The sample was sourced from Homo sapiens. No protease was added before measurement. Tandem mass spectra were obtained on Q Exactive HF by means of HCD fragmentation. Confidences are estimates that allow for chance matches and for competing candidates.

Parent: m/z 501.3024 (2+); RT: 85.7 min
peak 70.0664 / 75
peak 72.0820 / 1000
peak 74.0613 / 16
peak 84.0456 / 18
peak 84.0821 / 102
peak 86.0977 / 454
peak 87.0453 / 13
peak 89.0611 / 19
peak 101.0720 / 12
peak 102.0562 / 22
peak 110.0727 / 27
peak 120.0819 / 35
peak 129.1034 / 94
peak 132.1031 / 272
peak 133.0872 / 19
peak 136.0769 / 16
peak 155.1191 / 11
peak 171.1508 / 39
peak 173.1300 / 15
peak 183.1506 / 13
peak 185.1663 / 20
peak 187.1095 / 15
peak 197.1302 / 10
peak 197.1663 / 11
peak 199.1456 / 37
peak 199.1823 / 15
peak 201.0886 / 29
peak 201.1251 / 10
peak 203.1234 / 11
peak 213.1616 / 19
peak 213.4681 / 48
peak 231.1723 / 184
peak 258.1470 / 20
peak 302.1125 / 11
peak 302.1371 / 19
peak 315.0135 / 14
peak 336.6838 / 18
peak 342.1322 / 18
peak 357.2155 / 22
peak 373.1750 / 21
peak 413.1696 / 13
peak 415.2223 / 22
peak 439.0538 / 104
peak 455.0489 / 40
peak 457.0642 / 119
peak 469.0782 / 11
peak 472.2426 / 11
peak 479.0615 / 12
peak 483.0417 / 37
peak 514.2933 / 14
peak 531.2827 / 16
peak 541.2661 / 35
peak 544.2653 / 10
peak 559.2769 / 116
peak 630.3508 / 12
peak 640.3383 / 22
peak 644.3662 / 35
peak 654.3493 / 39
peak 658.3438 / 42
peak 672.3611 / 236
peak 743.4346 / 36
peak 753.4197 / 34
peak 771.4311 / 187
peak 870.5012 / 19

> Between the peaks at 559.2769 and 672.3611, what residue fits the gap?
The gap comes to 113.0842. The residue that fits is leucine or isoleucine (L/I), residue mass 113.0841.

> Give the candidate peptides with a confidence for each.
KEDSVIVVL, 98%

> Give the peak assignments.
V immonium = 72.08, E-18 immonium = 84.05, K-17 immonium = 84.08, L/I immonium = 86.10, E immonium = 102.06, y1 = 132.10, int VV-28 = 171.15, int SV = 187.11, int VV = 199.15, y2-18 = 213.16, y2 = 231.17, b2 = 258.15, int DSV = 302.14, b6^2 = 336.68, b3 = 373.18, int DSVI = 415.22, a5 = 531.28, b5-18 = 541.27, b5 = 559.28, a6 = 644.37, b6-18 = 654.35, b6 = 672.36, a7 = 743.43, b7-18 = 753.42, b7 = 771.43, b8 = 870.50

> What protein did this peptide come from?
Alpha-1,3-mannosyl-glycoprotein 4-beta-N-acetylglucosaminyltransferase B (MGAT4B, Q9UQ53), residues 175 to 183.

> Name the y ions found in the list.
y1 and y2.

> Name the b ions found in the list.
b2, b3, b5, b6, b7 and b8.